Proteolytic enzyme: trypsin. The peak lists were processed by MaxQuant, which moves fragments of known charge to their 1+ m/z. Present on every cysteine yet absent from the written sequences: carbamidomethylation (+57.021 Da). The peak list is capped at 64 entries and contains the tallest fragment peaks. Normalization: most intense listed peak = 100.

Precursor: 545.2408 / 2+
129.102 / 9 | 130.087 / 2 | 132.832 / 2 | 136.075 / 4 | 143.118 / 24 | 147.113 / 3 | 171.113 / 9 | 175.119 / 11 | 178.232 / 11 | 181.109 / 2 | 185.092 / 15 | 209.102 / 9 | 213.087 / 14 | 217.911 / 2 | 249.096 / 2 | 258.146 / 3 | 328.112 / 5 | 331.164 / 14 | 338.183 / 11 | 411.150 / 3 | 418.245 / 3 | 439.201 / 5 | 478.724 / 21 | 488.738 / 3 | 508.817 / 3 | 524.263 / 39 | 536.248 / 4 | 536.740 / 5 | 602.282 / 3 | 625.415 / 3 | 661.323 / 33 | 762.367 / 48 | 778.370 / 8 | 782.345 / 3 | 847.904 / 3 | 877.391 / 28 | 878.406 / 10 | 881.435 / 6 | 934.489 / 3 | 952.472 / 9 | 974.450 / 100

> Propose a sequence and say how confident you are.
DPDTHWYR
Conf.: high, 99%
Also possible: none

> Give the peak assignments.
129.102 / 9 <none> | 130.087 / 2 <none> | 132.832 / 2 <none> | 136.075 / 4 <imm Y> | 143.118 / 24 <none> | 147.113 / 3 <none> | 171.113 / 9 <none> | 175.119 / 11 <y1> | 178.232 / 11 <none> | 181.109 / 2 <none> | 185.092 / 15 <a2> | 209.102 / 9 <none> | 213.087 / 14 <b2> | 217.911 / 2 <none> | 249.096 / 2 <none> | 258.146 / 3 <none> | 328.112 / 5 <b3> | 331.164 / 14 <y4^2+> | 338.183 / 11 <y2> | 411.150 / 3 <b4-18> | 418.245 / 3 <none> | 439.201 / 5 <y6^2+> | 478.724 / 21 <y7-18^2+> | 488.738 / 3 <none> | 508.817 / 3 <none> | 524.263 / 39 <y3> | 536.248 / 4 <none> | 536.740 / 5 <none> | 602.282 / 3 <none> | 625.415 / 3 <none> | 661.323 / 33 <y4> | 762.367 / 48 <y5> | 778.370 / 8 <none> | 782.345 / 3 <none> | 847.904 / 3 <none> | 877.391 / 28 <y6> | 878.406 / 10 <none> | 881.435 / 6 <none> | 934.489 / 3 <none> | 952.472 / 9 <none> | 974.450 / 100 <y7>

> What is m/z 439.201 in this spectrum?
For m/z 439.201, the assignment is y6^2+: the last 6 residues (DTHWYR), charge 2+.